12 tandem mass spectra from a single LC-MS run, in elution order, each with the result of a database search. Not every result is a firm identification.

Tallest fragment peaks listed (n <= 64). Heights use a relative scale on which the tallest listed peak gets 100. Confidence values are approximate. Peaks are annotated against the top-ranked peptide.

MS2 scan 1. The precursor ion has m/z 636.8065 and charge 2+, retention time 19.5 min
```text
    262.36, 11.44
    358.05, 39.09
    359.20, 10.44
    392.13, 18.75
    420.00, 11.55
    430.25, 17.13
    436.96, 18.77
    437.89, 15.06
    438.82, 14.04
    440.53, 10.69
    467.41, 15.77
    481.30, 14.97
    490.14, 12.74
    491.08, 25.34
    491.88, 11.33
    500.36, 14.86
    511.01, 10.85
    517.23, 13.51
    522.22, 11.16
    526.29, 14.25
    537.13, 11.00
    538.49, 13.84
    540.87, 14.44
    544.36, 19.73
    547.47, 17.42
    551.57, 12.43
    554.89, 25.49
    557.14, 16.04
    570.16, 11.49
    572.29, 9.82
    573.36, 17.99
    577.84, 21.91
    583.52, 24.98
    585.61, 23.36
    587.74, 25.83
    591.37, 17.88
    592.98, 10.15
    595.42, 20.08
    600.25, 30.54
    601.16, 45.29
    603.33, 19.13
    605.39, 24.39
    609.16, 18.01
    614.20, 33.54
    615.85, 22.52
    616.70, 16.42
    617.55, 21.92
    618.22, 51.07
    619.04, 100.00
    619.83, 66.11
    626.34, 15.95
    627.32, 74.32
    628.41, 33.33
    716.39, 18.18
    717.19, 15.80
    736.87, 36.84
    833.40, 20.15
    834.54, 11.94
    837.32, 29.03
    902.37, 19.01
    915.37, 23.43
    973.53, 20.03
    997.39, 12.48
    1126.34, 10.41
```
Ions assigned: y4 at 358.05, y4 iso1 at 359.20, y6 at 500.36, b6 at 557.14, y13++ at 601.16, prec-H2O++ at 627.32, y8 at 716.39, y10 at 902.37, b10 at 915.37, y11 at 973.53, b13 at 1126.34
Candidate: AVEAGEESAAGPGK
P(correct): 0.99
Runners-up: none in contention
Error: -0.7 ppm; Bond coverage: 7 of 13; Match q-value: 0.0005

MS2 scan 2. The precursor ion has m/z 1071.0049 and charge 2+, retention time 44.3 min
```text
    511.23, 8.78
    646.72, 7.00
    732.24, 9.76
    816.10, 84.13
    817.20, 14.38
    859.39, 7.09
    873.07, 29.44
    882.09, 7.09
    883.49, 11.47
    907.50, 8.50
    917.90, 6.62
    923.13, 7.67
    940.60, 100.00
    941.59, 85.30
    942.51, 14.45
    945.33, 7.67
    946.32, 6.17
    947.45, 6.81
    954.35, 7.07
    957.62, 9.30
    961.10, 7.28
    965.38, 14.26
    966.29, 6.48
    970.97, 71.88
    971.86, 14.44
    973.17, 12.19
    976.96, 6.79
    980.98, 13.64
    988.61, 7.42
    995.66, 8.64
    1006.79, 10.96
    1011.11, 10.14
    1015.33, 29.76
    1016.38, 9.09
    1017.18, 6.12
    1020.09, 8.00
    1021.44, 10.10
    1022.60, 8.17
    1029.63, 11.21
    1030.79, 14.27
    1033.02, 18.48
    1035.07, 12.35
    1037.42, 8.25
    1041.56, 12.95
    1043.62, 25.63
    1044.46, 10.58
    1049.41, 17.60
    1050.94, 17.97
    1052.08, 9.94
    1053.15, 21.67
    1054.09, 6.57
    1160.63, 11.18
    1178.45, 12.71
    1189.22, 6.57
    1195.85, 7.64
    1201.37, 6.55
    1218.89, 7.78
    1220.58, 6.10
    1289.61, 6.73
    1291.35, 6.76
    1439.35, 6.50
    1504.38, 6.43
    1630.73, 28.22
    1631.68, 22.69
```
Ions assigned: b5 at 511.23, y6 at 732.24, y14++ at 816.10, y15++ at 873.07, b9-H2O at 945.33, y17++ at 970.97, y18++ at 1006.79, y9 at 1015.33, y9 iso1 at 1016.38, y10 at 1178.45, y11-H2O at 1289.61, y14 at 1630.73, y14 iso1 at 1631.68
Candidate: EAPVNPPEEYPSVQAEQEK
P(correct): 0.90
Runners-up: none in contention
Error: -0.4 ppm; Bond coverage: 7 of 18; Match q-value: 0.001

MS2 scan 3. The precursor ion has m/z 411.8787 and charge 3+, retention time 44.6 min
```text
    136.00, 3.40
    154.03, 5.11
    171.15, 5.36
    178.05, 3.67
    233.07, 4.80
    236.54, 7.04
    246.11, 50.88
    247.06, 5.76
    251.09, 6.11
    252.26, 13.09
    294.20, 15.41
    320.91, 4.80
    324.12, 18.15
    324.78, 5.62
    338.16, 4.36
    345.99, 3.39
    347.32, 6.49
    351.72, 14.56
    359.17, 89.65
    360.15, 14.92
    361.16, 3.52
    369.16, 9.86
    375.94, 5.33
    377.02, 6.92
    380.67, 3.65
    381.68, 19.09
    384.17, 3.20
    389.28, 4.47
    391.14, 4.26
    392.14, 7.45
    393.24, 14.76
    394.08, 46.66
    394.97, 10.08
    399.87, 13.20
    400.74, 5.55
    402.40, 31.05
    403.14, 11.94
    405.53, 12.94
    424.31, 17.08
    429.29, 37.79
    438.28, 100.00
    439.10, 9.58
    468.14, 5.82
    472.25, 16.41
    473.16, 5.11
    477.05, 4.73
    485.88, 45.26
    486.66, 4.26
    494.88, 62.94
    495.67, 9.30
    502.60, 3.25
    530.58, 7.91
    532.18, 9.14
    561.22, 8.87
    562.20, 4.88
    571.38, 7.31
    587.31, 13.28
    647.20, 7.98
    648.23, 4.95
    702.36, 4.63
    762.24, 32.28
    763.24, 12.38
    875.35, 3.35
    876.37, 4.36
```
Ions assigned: immonium Y at 136.00, y2 at 246.11, y5++ at 294.20, b5++ at 324.12, y6++ at 351.72, y3 at 359.17, y3 iso1 at 360.15, b3 at 369.16, b6++ at 381.68, y7-H2O++ at 424.31, b7-H2O++ at 429.29, b7++ at 438.28, y4 at 472.25, y4 iso1 at 473.16, b8-H2O++ at 485.88, b8++ at 494.88, b4 at 532.18, y5 at 587.31, b5 at 647.20, y6 at 702.36, b6 at 762.24, b6 iso1 at 763.24, b7 at 875.35
Candidate: RDPYDDLLAR
P(correct): 0.99
Runners-up: none in contention
Error: -0.5 ppm; Bond coverage: 6 of 9; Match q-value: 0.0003

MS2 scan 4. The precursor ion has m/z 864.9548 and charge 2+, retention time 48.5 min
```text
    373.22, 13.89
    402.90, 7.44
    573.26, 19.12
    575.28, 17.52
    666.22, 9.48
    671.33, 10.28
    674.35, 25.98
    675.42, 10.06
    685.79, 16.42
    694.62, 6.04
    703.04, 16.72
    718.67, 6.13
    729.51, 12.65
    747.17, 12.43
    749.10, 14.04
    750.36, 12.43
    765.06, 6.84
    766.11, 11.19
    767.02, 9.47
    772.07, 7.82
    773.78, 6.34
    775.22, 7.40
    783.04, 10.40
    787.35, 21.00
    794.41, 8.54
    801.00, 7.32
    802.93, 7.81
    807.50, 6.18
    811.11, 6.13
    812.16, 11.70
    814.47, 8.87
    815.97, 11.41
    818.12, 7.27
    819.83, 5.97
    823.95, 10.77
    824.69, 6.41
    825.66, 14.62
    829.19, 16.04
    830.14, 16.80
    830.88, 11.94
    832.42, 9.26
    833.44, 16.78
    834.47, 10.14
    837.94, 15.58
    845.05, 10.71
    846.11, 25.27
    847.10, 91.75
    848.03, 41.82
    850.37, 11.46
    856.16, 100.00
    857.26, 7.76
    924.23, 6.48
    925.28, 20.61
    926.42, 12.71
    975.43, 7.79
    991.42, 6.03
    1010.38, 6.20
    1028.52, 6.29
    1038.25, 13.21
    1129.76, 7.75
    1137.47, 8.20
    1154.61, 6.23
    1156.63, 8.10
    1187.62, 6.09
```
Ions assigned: y3 at 373.22, y5 at 575.28, y6 at 674.35, y6 iso1 at 675.42, y7 at 787.35, y14++ at 801.00, prec-H2O++ at 856.16, y9 at 1028.52, y10 at 1129.76, b10-NH3 at 1137.47, b10 at 1154.61
Candidate: QQIDDTQIIVTTPEK
P(correct): 0.99
Runners-up: none in contention
Error: +0.5 ppm; Bond coverage: 7 of 14; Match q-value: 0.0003

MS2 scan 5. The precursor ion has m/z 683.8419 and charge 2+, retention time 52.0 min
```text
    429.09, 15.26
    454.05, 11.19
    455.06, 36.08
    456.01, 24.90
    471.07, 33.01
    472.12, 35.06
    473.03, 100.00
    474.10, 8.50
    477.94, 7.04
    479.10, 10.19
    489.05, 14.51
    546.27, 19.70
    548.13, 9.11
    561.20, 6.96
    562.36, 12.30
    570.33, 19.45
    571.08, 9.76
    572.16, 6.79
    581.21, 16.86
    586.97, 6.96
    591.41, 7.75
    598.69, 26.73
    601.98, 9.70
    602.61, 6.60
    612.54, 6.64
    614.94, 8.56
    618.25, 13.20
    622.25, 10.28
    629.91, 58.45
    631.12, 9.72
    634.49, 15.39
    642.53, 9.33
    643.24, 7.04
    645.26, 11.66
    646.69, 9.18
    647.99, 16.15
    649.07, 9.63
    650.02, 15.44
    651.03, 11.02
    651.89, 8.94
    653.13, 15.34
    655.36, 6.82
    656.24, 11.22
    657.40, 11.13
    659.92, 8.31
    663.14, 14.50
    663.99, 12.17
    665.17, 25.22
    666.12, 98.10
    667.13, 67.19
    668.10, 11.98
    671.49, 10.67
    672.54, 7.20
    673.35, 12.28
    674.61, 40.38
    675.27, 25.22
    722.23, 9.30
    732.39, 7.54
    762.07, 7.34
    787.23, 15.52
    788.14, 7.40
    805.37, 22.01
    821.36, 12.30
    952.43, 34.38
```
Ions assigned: y5 at 546.27, b5 at 562.36, y6 at 645.26, prec-H2O++ at 674.61, b6 at 722.23, y7 at 805.37, b7 at 821.36, y8 at 952.43
Candidate: LSDVFC(cam)VGQSVR
P(correct): 0.90
Runners-up: none in contention
Error: -1.3 ppm; Bond coverage: 4 of 11; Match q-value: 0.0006

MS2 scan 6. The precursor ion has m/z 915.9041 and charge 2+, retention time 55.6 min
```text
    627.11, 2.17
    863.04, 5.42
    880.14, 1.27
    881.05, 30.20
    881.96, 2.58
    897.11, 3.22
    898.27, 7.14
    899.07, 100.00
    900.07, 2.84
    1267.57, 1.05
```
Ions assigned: y11 at 1267.57
Candidate: EEGTFDELSNTGEQFK
P(correct): 0.60
Runners-up: none in contention

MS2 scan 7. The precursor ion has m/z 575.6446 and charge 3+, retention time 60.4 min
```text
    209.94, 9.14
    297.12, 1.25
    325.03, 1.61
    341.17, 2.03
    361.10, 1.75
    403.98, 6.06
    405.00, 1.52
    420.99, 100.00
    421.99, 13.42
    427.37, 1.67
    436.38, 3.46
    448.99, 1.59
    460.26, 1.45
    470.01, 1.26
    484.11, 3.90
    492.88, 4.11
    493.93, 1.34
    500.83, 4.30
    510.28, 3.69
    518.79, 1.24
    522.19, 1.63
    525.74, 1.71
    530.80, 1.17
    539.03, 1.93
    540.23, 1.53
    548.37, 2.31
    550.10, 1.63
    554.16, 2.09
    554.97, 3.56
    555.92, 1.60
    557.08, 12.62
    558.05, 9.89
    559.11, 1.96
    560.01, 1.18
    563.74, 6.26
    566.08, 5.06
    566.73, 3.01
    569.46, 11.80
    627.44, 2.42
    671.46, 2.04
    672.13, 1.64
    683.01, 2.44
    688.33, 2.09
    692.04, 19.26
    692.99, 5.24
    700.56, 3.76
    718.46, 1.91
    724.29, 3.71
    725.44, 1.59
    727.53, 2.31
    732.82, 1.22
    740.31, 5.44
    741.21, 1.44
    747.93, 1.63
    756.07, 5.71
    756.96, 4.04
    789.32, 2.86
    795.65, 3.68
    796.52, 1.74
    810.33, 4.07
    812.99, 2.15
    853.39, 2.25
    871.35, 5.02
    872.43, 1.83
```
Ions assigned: y5-H2O at 557.08, b14++ at 683.01, y6 at 688.33
Candidate: VLAAEPGNLTALDVADR
P(correct): 0.90
Runners-up: none in contention
Error: +0.9 ppm; Bond coverage: 2 of 16; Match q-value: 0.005

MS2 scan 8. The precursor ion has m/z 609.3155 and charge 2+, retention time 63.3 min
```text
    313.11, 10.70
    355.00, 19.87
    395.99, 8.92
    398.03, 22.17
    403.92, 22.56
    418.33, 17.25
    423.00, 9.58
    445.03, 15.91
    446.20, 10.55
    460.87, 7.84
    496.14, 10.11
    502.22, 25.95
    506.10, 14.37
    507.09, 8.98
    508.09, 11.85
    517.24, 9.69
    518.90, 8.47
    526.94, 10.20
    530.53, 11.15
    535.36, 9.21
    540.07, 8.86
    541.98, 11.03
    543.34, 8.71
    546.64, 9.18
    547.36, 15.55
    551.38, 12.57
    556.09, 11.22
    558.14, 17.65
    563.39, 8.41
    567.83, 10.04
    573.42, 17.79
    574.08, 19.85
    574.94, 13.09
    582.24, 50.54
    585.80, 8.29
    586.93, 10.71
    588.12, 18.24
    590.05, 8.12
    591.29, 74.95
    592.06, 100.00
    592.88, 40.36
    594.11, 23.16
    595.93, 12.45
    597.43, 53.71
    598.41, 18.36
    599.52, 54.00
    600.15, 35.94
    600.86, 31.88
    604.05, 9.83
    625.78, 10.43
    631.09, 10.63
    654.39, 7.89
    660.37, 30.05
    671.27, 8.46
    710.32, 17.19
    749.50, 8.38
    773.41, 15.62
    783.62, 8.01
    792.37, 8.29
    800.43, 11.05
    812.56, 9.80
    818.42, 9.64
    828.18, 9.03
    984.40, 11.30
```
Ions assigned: y4 at 418.33, b4 at 445.03, y5 at 547.36, b5 at 558.14, prec-H2O++ at 600.15, b6-NH3 at 654.39, y6 at 660.37, b6 at 671.27, y7 at 773.41, b7 at 800.43, b9 at 984.40
Candidate: DAEEIIELASK
P(correct): 0.99
Runners-up: none in contention
Error: -1.8 ppm; Bond coverage: 5 of 10; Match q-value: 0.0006

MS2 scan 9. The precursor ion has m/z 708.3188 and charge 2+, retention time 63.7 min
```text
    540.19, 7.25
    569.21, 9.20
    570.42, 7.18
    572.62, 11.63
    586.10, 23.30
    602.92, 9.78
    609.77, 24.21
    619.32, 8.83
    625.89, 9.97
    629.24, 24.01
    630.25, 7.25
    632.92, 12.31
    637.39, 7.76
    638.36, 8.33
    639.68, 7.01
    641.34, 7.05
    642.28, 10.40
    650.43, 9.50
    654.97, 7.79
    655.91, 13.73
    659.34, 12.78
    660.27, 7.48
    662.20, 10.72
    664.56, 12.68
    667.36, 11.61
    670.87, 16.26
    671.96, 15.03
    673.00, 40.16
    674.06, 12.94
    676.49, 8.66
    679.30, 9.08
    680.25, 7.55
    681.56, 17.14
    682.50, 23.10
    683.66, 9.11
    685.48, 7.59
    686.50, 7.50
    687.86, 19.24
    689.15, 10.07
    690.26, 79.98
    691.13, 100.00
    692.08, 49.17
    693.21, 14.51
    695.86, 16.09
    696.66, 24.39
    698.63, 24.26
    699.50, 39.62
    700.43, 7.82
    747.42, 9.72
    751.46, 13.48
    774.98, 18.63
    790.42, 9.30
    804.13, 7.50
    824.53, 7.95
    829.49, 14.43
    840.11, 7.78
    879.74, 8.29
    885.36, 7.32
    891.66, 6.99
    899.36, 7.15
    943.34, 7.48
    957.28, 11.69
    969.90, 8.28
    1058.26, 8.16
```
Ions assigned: b5-H2O at 569.21, y5 at 629.24, y5 iso1 at 630.25, prec-H2O++ at 699.50, y7 at 829.49, y8 at 943.34, y9 at 1058.26
Candidate: EDIDNSLGDYFK
P(correct): 0.90
Runners-up: none in contention
Error: -1.5 ppm; Bond coverage: 4 of 11; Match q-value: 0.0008

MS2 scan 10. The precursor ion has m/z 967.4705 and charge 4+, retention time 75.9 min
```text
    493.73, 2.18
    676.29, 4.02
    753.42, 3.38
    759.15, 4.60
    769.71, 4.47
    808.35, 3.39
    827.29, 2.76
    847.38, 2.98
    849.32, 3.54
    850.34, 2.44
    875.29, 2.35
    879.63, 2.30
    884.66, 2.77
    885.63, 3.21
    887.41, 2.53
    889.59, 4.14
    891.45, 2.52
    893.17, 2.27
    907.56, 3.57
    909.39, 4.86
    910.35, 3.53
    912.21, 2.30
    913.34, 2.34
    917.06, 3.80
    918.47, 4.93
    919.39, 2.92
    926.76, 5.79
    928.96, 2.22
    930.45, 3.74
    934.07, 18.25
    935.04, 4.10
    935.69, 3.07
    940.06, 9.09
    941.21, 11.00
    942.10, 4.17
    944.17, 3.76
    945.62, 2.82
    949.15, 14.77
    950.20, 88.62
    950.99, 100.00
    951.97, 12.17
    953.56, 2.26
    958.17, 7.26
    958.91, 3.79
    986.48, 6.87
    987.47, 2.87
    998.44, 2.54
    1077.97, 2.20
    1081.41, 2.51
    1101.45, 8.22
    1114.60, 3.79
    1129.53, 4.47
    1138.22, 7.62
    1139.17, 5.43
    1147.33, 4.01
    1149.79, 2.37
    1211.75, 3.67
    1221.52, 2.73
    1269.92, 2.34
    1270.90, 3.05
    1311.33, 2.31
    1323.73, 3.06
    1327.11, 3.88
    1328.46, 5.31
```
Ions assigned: y6 at 676.29, y18++ at 945.62, y9 at 986.48, y9 iso1 at 987.47, y10 at 1101.45, b12 at 1221.52, y25++ at 1323.73, b26++ at 1327.11
Candidate: VPIPNTNTQGAQSDNDPNNTTIFVGGLDPNVTEDALK
P(correct): 0.60
Runners-up: none in contention

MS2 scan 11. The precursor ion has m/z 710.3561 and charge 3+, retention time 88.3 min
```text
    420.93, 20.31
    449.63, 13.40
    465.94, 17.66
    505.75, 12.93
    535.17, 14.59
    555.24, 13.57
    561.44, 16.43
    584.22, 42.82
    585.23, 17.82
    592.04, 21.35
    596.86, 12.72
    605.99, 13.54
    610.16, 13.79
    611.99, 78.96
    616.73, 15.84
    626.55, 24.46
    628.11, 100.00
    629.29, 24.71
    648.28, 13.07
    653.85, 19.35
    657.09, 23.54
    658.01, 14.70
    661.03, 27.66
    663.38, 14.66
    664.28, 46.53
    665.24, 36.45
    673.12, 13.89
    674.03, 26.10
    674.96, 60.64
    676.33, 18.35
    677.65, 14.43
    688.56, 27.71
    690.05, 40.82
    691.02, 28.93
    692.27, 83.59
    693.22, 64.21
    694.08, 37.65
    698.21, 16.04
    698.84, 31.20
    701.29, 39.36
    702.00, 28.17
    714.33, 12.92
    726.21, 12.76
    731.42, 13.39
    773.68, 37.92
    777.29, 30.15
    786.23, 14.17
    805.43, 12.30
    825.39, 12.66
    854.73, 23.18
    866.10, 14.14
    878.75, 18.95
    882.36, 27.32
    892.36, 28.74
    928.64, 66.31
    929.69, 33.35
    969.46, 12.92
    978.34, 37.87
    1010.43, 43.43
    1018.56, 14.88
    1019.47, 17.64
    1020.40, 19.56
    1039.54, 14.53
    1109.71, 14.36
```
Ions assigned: b9++ at 449.63, b10++ at 505.75, y4 at 535.17, b11++ at 555.24, b6 at 584.22, b6 iso1 at 585.23, y10++ at 616.73, y5 at 664.28, y13++ at 773.68, y6 at 777.29, y15++ at 866.10, y7 at 892.36, b17++ at 928.64, b18++ at 978.34, b10 at 1010.43, y8 at 1020.40
Candidate: VAVEGQPESIVQDIENM(ox)VR
P(correct): 0.90
Runners-up: none in contention
Error: -0.3 ppm; Bond coverage: 11 of 18; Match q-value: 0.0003

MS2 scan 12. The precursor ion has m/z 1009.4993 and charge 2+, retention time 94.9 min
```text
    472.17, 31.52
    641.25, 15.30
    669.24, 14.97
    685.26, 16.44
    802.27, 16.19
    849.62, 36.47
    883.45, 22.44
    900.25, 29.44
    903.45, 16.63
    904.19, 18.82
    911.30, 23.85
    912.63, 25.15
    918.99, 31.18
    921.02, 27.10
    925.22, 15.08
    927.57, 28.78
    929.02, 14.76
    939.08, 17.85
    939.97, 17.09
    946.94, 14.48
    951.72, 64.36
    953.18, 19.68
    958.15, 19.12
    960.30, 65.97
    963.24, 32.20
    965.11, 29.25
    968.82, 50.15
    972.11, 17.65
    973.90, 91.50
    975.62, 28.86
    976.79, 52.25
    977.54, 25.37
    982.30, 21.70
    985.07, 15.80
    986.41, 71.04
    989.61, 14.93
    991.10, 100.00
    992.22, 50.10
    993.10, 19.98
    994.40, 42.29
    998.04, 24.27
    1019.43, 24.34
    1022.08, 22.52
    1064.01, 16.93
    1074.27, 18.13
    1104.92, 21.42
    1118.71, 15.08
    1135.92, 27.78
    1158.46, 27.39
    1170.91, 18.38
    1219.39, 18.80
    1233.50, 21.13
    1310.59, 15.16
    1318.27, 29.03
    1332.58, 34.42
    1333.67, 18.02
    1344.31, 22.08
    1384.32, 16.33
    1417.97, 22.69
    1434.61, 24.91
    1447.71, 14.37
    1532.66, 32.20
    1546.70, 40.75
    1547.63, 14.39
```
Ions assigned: y4 at 472.17, y15++ at 802.27, b9 at 900.25, y9 at 1019.43, y11 at 1233.50, y12 at 1332.58, y12 iso1 at 1333.67, y14 at 1532.66, b15 at 1546.70, b15 iso1 at 1547.63
Candidate: EDGLASIVDVM(ox)ASELPVEK
P(correct): 0.90
Runners-up: none in contention
Error: -4.2 ppm; Bond coverage: 7 of 18; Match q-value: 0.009

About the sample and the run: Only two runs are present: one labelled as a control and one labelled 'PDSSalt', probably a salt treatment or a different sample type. The proteins underwent trypsin digestion. The data were collected using CID fragmentation. MS2 resolution: low (0.5 m/z tolerance).